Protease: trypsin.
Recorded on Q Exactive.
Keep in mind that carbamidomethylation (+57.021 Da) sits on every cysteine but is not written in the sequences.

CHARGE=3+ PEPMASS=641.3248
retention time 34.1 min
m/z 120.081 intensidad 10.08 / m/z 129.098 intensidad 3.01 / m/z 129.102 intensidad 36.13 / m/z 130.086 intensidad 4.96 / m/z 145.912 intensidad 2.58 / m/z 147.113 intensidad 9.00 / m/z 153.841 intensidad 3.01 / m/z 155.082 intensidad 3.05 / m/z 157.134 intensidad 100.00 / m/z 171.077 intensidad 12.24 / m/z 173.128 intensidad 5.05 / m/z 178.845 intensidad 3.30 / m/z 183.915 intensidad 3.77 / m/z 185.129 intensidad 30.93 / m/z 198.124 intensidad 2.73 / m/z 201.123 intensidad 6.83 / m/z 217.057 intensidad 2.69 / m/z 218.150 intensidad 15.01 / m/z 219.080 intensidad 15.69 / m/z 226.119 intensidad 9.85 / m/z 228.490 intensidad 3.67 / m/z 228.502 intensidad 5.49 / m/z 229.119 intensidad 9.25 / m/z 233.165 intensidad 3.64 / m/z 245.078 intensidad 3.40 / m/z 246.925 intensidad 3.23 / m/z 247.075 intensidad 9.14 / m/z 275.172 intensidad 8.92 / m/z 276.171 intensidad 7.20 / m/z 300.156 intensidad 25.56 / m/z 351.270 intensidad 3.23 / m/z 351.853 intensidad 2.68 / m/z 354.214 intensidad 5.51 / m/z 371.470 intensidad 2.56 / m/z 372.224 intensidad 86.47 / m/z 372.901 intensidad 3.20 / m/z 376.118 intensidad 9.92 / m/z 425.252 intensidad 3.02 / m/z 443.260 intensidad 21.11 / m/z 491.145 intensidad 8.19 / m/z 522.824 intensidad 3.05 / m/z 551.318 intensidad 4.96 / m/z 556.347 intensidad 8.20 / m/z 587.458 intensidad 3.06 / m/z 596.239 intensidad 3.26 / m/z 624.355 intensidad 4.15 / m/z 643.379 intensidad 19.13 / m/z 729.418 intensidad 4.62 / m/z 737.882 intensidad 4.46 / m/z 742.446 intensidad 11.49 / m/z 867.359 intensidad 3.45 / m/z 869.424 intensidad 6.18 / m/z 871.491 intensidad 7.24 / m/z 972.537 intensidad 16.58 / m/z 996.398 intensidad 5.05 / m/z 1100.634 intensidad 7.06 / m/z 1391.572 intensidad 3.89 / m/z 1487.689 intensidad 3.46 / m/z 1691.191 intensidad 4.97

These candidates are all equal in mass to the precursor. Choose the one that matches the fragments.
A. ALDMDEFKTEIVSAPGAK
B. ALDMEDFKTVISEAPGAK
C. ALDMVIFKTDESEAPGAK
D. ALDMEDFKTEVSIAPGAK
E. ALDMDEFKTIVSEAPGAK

D, ALDMEDFKTEVSIAPGAK. A count of matched b and y ions gives 13 for A, 12 for B, 8 for C, 15 for D and 12 for E.

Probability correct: 0.99
Annotated peaks: y1 at 147.113, y2 at 218.150, y3 at 275.172, y4 at 372.224, y5 at 443.260, y6 at 556.347, y7 at 643.379, y8 at 742.446, y9 at 871.491, y10 at 972.537, y11 at 1100.634, y12++ at 624.355, y16++ at 869.424, b2 at 185.129, b3 at 300.156, y1-H2O at 129.102, y1-NH3 at 130.086, y2-NH3 at 201.123, y4-H2O at 354.214, y14-NH3++ at 737.882, a2 at 157.134, internal-PG at 155.082, internal-DM-CO at 219.080, internal-APG at 226.119, internal-LD at 229.119, internal-ED at 245.078, internal-DM at 247.075, internal-FK at 276.171, internal-DME at 376.118, internal-DMED at 491.145, imm F at 120.081